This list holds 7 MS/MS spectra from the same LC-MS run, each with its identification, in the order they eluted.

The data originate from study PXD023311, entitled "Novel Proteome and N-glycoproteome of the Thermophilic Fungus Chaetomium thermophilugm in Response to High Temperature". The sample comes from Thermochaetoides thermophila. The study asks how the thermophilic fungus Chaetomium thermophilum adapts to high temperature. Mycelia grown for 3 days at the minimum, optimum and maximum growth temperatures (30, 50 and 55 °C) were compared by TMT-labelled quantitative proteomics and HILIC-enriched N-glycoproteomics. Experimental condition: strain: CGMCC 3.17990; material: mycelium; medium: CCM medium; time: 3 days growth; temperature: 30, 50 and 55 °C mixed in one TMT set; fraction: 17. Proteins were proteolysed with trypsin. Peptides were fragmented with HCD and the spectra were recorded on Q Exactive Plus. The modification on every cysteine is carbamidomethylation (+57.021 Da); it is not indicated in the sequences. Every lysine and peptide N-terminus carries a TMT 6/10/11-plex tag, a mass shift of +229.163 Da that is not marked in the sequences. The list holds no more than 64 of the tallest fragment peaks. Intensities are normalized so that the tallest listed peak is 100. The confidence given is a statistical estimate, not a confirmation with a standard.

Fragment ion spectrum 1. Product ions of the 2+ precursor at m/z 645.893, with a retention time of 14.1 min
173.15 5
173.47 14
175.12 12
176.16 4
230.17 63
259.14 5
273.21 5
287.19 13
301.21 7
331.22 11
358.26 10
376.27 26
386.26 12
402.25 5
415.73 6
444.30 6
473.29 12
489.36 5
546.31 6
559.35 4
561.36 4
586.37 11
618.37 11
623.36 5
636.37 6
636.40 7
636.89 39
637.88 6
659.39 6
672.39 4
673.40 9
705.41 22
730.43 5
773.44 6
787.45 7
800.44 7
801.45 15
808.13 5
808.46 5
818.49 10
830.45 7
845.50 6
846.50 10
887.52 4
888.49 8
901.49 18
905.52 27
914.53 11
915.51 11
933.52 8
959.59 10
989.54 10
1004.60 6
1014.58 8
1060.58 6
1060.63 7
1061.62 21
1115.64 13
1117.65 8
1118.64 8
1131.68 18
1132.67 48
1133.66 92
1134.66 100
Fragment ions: 376.27 = y1 | 561.36 = y3 | 618.37 = y4 | 705.41 = y5 | 818.49 = y6 | 905.52 = y7 | 1004.60 = y8 | 287.19 = b1 | 386.26 = b2 | 473.29 = b3 | 586.37 = b4 | 673.40 = b5 | 730.43 = b6 | 787.45 = b7 | 915.51 = b8 | 887.52 = y7-H2O | 358.26 = a2 | 230.17 = whole tag
Sequence: GVSLSGGQK
Confidence: almost certain
PTMs: only the fixed ones
Elemental formula: C50[13C]8H101N13[15N]2O17
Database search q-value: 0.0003
Looks chimeric with: ATSGINGALTR, charge 2, m/z 645.37; its peaks: 175.12 = y1 | 402.25 = b2 | 546.31 = b4 | 659.39 = b5 | 773.44 = b6 | 801.45 = y8 | 830.45 = b7 | 888.49 = y9 | 901.49 = b8 | 989.54 = y10 | 1014.58 = b9

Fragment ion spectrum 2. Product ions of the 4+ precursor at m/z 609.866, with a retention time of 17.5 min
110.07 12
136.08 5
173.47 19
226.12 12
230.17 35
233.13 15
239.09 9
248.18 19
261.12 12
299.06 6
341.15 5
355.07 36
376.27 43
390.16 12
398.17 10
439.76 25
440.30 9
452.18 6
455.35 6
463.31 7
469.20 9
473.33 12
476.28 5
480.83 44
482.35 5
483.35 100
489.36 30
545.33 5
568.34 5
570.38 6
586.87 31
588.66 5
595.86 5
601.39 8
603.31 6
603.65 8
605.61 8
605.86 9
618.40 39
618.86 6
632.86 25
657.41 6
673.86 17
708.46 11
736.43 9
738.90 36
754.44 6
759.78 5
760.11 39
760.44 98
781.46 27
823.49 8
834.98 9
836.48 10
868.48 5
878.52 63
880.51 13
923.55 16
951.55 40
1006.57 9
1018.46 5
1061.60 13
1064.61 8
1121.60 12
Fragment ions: 376.27 = y1 | 480.83 = y5 2+ | 586.87 = y7 2+ | 568.34 = b6 2+ | 632.86 = b7 2+ | 738.90 = b9 2+ | 605.61 = p-NH3 4+ | 341.15 = int. PDGA | 230.17 = whole tag | 605.86 = p-NH3 4+ M+1
Sequence: GMVFNKEPDGAVKK
Confidence: highly likely
PTMs: only the fixed ones
Elemental formula: C99[13C]16H190N22[15N]4O28S
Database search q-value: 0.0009

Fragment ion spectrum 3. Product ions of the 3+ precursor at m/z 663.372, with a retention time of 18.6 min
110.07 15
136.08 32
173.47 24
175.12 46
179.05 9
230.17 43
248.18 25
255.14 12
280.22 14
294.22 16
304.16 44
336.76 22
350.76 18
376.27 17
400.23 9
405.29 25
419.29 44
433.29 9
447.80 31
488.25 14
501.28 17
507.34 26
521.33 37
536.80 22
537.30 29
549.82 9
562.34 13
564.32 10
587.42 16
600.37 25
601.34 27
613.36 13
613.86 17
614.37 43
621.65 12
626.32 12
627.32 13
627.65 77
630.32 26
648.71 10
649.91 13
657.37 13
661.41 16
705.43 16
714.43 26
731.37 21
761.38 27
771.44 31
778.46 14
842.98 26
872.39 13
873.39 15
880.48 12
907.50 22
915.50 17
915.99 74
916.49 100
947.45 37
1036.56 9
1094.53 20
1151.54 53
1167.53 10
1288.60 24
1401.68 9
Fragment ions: 175.12 = y1 | 304.16 = y2 | 761.38 = y6 | 947.45 = y7 | 1094.53 = y8 | 1151.54 = y9 | 1288.60 = y10 | 1401.68 = y11 | 587.42 = b1 | 294.22 = b1 2+ | 350.76 = b2 2+ | 419.29 = b3 2+ | 447.80 = b4 2+ | 521.33 = b5 2+ | 614.37 = b6 2+ | 714.43 = b8 2+ | 778.46 = b9 2+ | 842.98 = b10 2+ | 907.50 = b11 2+ | 705.43 = b8-H2O 2+ | 657.37 = p-H2O 3+ | 110.07 = imm. H | 230.17 = whole tag
Sequence: KIHGFWVTQEER
Confidence: almost certain
PTMs: only the fixed ones
Elemental formula: C86[13C]8H144N22[15N]2O23
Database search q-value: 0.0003

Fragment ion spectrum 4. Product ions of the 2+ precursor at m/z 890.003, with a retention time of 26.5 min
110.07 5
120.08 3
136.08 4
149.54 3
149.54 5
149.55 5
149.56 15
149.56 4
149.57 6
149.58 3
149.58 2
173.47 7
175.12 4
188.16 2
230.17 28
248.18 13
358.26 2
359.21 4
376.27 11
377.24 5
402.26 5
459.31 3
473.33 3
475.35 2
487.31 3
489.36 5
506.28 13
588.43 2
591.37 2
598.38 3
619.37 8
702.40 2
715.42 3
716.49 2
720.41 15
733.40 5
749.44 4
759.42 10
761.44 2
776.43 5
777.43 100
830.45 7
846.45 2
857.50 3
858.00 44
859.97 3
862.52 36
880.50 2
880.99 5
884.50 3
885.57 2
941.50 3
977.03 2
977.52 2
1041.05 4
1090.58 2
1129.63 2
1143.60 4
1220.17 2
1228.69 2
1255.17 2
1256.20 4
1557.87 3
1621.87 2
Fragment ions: 376.27 = y1 | 487.31 = b3 | 715.42 = b5 | 830.45 = b6 | 1143.60 = b9 | 506.28 = y2-NH3 | 619.37 = y3-NH3 | 885.57 = y6-CH4SO | 1129.63 = y8-CH4SO | 1228.69 = y9-CH4SO | 358.26 = a2 | 459.31 = a3 | 858.00 = p-CH4SO 2+ | 880.99 = p-H2O 2+ | 230.17 = whole tag
Sequence: GVTVEDIEAIM(+15.99)K
Confidence: highly likely
PTMs: oxidation on M11
Elemental formula: C72[13C]8H137N15[15N]2O25S
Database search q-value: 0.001

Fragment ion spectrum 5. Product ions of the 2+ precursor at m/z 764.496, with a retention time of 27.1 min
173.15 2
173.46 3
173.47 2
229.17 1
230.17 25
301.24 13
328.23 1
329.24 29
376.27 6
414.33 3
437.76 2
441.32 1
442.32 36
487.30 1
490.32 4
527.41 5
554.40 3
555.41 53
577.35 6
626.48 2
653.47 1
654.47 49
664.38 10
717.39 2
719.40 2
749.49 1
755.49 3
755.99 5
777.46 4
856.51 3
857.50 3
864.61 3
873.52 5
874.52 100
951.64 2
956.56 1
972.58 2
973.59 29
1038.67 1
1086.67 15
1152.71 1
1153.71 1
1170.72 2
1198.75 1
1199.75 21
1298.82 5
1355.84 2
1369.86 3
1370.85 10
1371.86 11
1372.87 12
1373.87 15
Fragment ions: 376.27 = y1 | 490.32 = y2 | 577.35 = y3 | 664.38 = y4 | 777.46 = y5 | 874.52 = y6 | 437.76 = y6 2+ | 973.59 = y7 | 487.30 = y7 2+ | 1086.67 = y8 | 1199.75 = y9 | 329.24 = b1 | 442.32 = b2 | 555.41 = b3 | 654.47 = b4 | 864.61 = b6 | 951.64 = b7 | 1038.67 = b8 | 1152.71 = b9 | 856.51 = y6-H2O | 857.50 = y6-NH3 | 956.56 = y7-NH3 | 301.24 = a1 | 414.33 = a2 | 527.41 = a3 | 626.48 = a4 | 755.49 = p-H2O 2+ | 755.99 = p-NH3 2+ | 230.17 = whole tag | 1153.71 = b9 M+1
Sequence: VLIVPLSSNK
Confidence: almost certain
PTMs: only the fixed ones
Elemental formula: C65[13C]8H128N14[15N]2O18
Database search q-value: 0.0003

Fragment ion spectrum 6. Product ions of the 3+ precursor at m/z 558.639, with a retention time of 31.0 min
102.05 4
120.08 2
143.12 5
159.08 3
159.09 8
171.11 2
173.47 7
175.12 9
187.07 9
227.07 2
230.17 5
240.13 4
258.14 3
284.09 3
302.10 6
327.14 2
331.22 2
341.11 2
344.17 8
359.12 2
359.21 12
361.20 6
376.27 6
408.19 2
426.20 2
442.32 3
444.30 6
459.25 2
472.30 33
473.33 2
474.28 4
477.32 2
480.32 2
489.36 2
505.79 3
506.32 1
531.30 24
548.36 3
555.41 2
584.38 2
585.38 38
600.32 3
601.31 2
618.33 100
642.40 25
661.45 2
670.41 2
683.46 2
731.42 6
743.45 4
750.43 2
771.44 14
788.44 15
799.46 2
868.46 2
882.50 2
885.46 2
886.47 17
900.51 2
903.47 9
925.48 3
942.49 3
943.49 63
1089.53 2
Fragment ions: 175.12 = y1 | 361.20 = y2 | 474.28 = y3 | 531.30 = y4 | 618.33 = y5 | 731.42 = y6 | 788.44 = y7 | 903.47 = y8 | 1089.53 = y10 | 359.21 = b1 | 472.30 = b2 | 585.38 = b3 | 642.40 = b4 | 771.44 = b5 | 886.47 = b6 | 943.49 = b7 | 344.17 = y2-NH3 | 600.32 = y5-H2O | 601.31 = y5-NH3 | 885.46 = y8-H2O | 868.46 = b6-H2O | 925.48 = b7-H2O | 331.22 = a1 | 444.30 = a2 | 743.45 = a5 | 143.12 = int. IG-CO | 159.08 = int. GE-CO | 171.11 = int. IG | 187.07 = int. GE | 240.13 = int. GIS-H2O | 258.14 = int. GIS | 284.09 = int. GED-H2O | 302.10 = int. GED | 359.12 = int. GEDG | 102.05 = imm. E | 159.09 = imm. W | 230.17 = whole tag
Sequence: EIIGEDGISGLWR
Confidence: almost certain
PTMs: only the fixed ones
Elemental formula: C72[13C]4H121N18[15N]O23
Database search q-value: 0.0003

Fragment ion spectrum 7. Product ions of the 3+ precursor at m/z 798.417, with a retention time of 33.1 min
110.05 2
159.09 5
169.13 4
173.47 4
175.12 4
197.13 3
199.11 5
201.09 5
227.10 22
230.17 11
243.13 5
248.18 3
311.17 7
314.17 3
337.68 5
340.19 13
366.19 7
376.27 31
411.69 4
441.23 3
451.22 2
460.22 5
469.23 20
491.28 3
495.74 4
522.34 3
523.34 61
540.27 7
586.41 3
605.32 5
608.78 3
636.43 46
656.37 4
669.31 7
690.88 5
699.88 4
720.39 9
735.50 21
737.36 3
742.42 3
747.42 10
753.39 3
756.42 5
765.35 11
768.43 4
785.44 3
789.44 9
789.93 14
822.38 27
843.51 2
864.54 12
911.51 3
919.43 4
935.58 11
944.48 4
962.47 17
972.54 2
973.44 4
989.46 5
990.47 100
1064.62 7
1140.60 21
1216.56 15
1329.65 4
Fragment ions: 376.27 = y1 | 523.34 = y2 | 636.43 = y3 | 735.50 = y4 | 864.54 = y5 | 935.58 = y6 | 1064.62 = y7 | 491.28 = b2 | 605.32 = b3 | 765.35 = b4 | 822.38 = b5 | 919.43 = b6 | 990.47 = b7 | 1216.56 = b9 | 1329.65 = b10 | 973.44 = b7-NH3 | 737.36 = a4 | 962.47 = a7 | 199.11 = int. PE-CO | 201.09 = int. EA | 227.10 = int. PE | 243.13 = int. EL | 314.17 = int. LEA | 340.19 = int. PEL | 469.23 = int. PELE | 540.27 = int. PELEA | 669.31 = int. PELEAE | 230.17 = whole tag
Sequence: FNNCGPAPELEAEVLFK
Confidence: highly likely
PTMs: only the fixed ones
Elemental formula: C103[13C]8H171N23[15N]2O31S
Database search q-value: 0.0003